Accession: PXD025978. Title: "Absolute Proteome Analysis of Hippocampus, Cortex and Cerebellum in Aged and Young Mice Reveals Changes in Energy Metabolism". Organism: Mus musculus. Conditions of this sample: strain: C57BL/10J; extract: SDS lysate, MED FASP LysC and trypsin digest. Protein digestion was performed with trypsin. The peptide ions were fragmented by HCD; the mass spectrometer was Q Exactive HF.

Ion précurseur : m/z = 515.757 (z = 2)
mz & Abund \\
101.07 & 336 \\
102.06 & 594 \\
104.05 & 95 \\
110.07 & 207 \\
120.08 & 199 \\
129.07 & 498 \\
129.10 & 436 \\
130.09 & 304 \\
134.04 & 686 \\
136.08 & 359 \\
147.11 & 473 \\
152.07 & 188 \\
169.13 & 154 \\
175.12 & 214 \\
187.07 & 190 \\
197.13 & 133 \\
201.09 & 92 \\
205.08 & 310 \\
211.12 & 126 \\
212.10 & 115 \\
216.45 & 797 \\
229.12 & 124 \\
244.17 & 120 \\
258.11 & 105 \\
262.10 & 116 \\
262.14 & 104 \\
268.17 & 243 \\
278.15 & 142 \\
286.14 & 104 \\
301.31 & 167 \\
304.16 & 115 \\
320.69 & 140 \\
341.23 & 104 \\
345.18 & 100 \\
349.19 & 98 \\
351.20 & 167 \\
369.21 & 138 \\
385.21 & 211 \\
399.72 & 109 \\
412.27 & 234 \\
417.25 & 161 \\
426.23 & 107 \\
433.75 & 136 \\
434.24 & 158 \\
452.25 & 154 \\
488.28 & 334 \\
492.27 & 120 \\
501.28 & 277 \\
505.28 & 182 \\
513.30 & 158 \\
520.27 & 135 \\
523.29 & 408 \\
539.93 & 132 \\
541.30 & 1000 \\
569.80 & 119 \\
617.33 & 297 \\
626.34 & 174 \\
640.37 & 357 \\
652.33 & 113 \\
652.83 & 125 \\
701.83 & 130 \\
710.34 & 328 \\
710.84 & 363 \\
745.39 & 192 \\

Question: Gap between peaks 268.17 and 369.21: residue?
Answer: Gap 101.04: threonine (T), residue mass 101.05.

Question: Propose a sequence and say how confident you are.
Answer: PVATTAVEGAD
Match probability: 99%

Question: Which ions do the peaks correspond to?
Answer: y1 = 134.04, y2 = 205.08, y3 = 262.10, b2 = 197.13, b3 = 268.17, b4 = 369.21, b6 = 541.30, b7 = 640.37, y2-H2O = 187.07, b4-H2O = 351.20, b5-H2O = 452.25, b6-H2O = 523.29, a2 = 169.13, a6 = 513.30, EGA internal = 258.11, VEG internal = 286.14, ATTA internal = 345.18, imm. E = 102.06

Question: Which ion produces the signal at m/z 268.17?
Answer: The ion b3 accounts for m/z 268.17: the first 3 residues (PVA), charge 1+.

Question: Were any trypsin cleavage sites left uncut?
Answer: Missed cleavages: none.

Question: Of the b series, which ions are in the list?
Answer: b2, b3, b4, b6 and b7.